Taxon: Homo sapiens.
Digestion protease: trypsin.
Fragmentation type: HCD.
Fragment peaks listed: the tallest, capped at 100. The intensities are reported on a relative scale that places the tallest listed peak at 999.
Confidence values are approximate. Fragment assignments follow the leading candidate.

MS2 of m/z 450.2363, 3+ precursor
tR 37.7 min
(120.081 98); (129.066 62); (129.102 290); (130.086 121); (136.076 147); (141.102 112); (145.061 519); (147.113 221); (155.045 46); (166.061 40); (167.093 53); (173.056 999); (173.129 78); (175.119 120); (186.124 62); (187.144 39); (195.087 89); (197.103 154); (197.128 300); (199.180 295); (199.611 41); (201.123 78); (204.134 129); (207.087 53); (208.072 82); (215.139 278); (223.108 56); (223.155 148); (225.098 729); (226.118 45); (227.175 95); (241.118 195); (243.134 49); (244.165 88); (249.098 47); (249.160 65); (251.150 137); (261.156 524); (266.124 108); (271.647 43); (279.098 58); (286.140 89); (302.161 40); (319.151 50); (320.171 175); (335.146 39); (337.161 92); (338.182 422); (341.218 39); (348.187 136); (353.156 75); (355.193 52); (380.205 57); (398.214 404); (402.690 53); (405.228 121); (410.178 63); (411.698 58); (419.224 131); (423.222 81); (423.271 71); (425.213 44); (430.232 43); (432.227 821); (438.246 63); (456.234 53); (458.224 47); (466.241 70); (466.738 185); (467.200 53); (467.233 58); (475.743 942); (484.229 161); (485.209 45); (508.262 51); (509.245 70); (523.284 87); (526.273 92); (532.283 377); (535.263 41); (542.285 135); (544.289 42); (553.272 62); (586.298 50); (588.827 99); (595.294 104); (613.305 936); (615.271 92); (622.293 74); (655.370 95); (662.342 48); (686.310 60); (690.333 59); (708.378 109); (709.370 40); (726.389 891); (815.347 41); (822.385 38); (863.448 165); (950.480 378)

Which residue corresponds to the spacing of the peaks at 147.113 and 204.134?
Observed 57.021, residue mass 57.021, matched to glycine (G).

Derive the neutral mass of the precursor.
Take the m/z, subtract 1.00728, multiply what remains by 3, and you get 1347.687 Da.

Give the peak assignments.
147.113 [y1]; 204.134 [y2]; 261.156 [y3]; 398.214 [y4]; 199.611 [y4^2+]; 526.273 [y5]; 613.305 [y6]; 726.389 [y7]; 863.448 [y8]; 432.227 [y8^2+]; 950.480 [y9]; 475.743 [y9^2+]; 532.283 [y10^2+]; 355.193 [y10^3+]; 588.827 [y11^2+]; 173.056 [b1]; 286.140 [b2]; 129.102 [y1-H2O]; 130.086 [y1-NH3]; 186.124 [y2-H2O]; 380.205 [y4-H2O]; 509.245 [y5-NH3]; 595.294 [y6-H2O]; 708.378 [y7-H2O]; 423.222 [y8-H2O^2+]; 466.738 [y9-H2O^2+]; 467.233 [y9-NH3^2+]; 523.284 [y10-H2O^2+]; 145.061 [a1]; 167.093 [int. HG-CO]; 173.129 [int. IS-CO]; 195.087 [int. HG]; 197.103 [int. SH-CO]; 199.180 [int. II-CO]; 201.123 [int. IS]; 207.087 [int. SH-H2O]; 223.155 [int. HI-CO]; 225.098 [int. SH]; 227.175 [int. II]; 251.150 [int. HI]; 266.124 [int. QH]; 320.171 [int. ISH-H2O]; 335.146 [int. SQH-H2O]; 338.182 [int. ISH]; 353.156 [int. SQH]; 410.178 [int. SQHG]; 425.213 [int. SHIS]; 466.241 [int. HISQ]

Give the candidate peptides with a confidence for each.
[+43.0058]-EIISHISQHGGK
ID confidence: confident
Lower-ranked matches: none